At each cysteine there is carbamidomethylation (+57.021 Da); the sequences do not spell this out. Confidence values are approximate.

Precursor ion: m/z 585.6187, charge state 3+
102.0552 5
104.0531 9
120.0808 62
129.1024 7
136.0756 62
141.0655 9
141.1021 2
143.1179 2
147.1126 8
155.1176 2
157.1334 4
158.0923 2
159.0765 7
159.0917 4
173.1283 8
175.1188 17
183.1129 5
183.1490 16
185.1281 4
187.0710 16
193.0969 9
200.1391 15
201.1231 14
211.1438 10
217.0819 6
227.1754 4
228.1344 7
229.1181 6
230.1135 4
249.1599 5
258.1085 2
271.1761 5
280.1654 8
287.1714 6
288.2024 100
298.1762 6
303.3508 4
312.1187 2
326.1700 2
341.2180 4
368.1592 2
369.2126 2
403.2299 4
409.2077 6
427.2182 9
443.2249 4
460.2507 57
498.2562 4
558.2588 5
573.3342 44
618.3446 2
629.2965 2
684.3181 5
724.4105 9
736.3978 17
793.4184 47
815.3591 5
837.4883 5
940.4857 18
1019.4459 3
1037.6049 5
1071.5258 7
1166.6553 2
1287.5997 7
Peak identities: 175.1188 is y1; 288.2024 is y2; 403.2299 is y3; 460.2507 is y4; 573.3342 is y5; 287.1714 is y5(2+); 736.3978 is y6; 793.4184 is y7; 940.4857 is y8; 1071.5258 is y9; 1287.5997 is y11; 187.0710 is b2; 258.1085 is b3; 684.3181 is b7; 815.3591 is b8; 1019.4459 is b10; 158.0923 is y1-NH3; 271.1761 is y2-NH3; 443.2249 is y4-NH3; 159.0765 is a2; 230.1135 is a3; 173.1283 is internal LS-CO; 183.1129 is internal LS-H2O; 183.1490 is internal PL-CO; 201.1231 is internal LS; 211.1438 is internal PL; 217.0819 is internal SE; 229.1181 is internal DL; 280.1654 is internal PLS-H2O; 298.1762 is internal PLS; 368.1592 is internal FGY; 369.2126 is internal APLS; 427.2182 is internal PLSE; 558.2588 is internal PLSEM; 102.0552 is Imm-E; 104.0531 is Imm-M; 120.0808 is Imm-F; 136.0756 is Imm-Y
Hits:
  ADAPLSEMFGYIGDLR | 0.99
Modified residues: none; Elemental formula: C78H119N19O25S; Calculated mass: 1753.8345 Da; Error: -0.1 ppm; Explained intensity: 83%; Bond coverage: 12 of 15; Precursor neutral mass: 1753.834 Da; Residues whose order the peaks leave open: A1-D2, P4-L5, S6-E7

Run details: Recorded for this sample: organism: microbial mat metagenome (Epsilon- and Gammaproteobacteria); material: filamentous microbial biofilm; setting: shallow-water marine gas vent, about 3 m depth; extract: total protein, Laemmli buffer and urea, in-gel trypsin digest; method: label-free nanoLC-MS/MS, C18, Q Exactive HF, data-dependent acquisition. Digestion enzyme: trypsin.